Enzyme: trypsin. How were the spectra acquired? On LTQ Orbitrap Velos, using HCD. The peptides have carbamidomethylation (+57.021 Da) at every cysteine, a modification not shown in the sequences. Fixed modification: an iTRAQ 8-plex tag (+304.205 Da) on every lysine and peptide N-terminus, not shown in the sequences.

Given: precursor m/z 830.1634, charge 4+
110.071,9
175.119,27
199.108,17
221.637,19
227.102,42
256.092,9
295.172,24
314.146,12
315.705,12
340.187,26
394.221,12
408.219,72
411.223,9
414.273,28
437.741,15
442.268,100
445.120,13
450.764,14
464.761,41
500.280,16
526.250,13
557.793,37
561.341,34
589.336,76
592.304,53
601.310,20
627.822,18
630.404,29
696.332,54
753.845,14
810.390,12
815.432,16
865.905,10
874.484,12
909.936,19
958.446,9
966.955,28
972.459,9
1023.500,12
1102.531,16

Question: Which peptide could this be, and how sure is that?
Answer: HFPELADSAINAQLDLCEDEDVSIRR
Assignment confidence: 99%
Could also be: none

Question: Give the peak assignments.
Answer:
imm. H: 110.071
y1: 175.119
internal PE-CO: 199.108
b1++: 221.637
internal PE: 227.102
b2++: 295.172
internal NAQ: 314.146
y5++: 315.705
internal PEL: 340.187
b4++: 408.219
internal PELA: 411.223
a1: 414.273
y7++: 437.741
b1: 442.268
b5++: 464.761
b6++: 500.280
internal PELAD: 526.250
b7++: 557.793
a2: 561.341
b2: 589.336
b8-H2O++: 592.304
b8++: 601.310
b9-H2O++: 627.822
y5: 630.404
y11++: 696.332
y12++: 753.845
y13++: 810.390
b4: 815.432
y14-NH3++: 865.905
y15++: 909.936
y16-NH3++: 958.446
y16++: 966.955
y8-NH3: 972.459
y17++: 1023.500
y19++: 1102.531